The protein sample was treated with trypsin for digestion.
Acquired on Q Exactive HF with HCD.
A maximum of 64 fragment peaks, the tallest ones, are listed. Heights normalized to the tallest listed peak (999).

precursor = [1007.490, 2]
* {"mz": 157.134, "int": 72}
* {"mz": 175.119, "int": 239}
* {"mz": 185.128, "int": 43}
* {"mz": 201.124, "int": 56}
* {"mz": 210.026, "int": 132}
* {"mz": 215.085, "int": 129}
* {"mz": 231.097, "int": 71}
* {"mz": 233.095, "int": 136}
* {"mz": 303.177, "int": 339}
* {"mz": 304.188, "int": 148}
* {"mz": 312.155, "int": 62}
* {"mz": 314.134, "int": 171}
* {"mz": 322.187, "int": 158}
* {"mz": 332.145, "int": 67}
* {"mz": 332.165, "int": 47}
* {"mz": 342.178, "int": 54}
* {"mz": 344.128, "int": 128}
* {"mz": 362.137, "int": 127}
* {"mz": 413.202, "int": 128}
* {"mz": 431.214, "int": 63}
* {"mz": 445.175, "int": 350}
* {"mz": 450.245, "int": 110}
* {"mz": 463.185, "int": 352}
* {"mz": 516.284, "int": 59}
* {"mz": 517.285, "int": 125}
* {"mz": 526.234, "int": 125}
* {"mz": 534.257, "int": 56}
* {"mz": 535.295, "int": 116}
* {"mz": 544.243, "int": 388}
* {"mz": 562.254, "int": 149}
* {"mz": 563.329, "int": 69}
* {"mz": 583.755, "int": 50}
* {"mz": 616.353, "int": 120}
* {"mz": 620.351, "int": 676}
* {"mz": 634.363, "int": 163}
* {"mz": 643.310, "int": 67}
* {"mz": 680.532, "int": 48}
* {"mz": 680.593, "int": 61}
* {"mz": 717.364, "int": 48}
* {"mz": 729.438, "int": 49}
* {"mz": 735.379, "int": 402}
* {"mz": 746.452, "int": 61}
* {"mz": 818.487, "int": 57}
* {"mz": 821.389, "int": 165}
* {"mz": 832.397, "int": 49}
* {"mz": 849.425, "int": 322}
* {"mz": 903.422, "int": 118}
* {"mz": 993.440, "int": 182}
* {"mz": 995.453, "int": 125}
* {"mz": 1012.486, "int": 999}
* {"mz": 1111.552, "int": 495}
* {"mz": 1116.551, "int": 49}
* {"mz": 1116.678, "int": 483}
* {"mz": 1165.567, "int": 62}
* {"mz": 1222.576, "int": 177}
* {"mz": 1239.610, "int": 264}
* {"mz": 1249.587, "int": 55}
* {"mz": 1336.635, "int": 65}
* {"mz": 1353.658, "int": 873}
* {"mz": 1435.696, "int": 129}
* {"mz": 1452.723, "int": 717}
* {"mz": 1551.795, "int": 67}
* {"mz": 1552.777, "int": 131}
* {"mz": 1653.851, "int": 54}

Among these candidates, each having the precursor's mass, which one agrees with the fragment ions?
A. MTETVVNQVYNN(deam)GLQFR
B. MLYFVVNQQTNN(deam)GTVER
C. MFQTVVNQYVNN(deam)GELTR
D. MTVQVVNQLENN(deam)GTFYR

Answer: A, MTETVVNQVYNN(deam)GLQFR.

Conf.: very high
Fragment ions:
175.119 y1 +R
322.187 y2 +F
450.245 y3 +Q
563.329 y4 +L
620.351 y5 +G
735.379 y6 +N(deam)
849.425 y7 +N
1012.486 y8 +Y
1111.552 y9 +V
1239.610 y10 +Q
1353.658 y11 +N
1452.723 y12 +V
1551.795 y13 +V
233.095 b2 +MT
362.137 b3 +E
463.185 b4 +T
562.254 b5 +V
903.422 b8 +VNQ
832.397 y7-NH3
995.453 y8-NH3
1222.576 y10-NH3
1336.635 y11-NH3
1435.696 y12-NH3
215.085 b2-H2O
344.128 b3-H2O
445.175 b4-H2O
544.243 b5-H2O
643.310 b6-H2O
534.257 a5
201.124 TV internal
231.097 TE internal
314.134 TET-H2O internal
332.145 TET internal
342.178 VNQ internal
431.214 TETV internal